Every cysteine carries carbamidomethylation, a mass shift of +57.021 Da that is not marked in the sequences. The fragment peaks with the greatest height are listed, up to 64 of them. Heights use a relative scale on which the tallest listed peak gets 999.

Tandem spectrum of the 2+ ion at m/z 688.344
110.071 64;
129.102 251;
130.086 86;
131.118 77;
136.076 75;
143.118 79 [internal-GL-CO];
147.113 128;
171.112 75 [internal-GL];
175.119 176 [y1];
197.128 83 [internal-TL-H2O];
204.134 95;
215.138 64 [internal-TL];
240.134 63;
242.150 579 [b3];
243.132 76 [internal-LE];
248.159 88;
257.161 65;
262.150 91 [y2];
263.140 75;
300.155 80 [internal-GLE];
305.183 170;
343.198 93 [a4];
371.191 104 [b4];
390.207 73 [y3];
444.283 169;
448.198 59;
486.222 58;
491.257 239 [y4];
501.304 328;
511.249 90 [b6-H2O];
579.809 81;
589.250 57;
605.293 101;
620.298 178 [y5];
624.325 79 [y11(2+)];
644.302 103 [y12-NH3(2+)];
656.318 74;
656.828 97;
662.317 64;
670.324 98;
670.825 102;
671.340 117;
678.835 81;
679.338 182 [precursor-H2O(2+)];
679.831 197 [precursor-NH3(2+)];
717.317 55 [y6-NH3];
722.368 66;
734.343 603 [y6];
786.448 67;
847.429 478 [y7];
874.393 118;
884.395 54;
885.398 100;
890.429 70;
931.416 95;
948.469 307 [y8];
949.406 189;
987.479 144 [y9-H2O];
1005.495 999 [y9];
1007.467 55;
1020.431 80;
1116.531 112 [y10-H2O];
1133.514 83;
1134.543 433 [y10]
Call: AGLEGTLNETQSR
Posterior probability: 0.99
Close rivals: -
Mods: none | Intensity explained: 61% | Backbone bonds with an ion: 11 of 12 | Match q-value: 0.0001 | From protein: IF rod domain-containing protein (LOC118289140, A0A8D3AZM9) | Protein positions: 364-376 | Organism: Scophthalmus maximus | Neutral mass: 1374.673 Da

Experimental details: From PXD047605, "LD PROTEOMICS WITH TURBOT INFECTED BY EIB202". Sample: Scophthalmus maximus. The enzyme used for digestion was trypsin. MS2 spectra: HCD, acquired on Q Exactive HF.